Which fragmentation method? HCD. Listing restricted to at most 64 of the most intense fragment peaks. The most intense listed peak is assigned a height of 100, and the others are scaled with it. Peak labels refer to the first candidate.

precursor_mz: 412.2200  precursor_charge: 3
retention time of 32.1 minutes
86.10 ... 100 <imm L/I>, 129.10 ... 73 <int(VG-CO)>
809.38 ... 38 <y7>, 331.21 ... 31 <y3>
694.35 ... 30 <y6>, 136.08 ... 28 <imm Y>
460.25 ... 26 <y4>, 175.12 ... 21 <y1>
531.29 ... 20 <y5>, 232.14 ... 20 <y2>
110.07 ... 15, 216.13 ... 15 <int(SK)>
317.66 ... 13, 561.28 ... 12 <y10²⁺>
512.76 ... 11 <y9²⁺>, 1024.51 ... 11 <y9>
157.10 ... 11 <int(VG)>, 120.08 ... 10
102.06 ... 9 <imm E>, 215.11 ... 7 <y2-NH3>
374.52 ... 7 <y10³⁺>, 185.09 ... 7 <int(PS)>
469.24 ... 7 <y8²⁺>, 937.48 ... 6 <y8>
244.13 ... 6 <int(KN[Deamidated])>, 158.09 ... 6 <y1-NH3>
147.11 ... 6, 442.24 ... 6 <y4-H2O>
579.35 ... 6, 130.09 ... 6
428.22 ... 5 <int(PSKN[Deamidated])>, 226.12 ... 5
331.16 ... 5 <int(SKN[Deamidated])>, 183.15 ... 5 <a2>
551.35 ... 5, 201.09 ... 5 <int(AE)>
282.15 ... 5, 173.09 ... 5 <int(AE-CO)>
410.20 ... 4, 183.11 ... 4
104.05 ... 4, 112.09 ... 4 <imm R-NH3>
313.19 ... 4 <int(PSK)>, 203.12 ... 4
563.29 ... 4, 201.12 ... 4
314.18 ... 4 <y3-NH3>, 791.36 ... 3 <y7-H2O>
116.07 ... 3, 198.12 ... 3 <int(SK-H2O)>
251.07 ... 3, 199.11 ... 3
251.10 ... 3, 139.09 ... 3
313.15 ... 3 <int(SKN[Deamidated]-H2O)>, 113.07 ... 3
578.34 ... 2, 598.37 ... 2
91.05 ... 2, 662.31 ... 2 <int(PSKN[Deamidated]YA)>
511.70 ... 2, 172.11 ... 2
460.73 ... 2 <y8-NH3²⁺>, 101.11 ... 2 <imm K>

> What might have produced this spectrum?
{"LPSKN[Deamidated]YAEVGR": 0.99}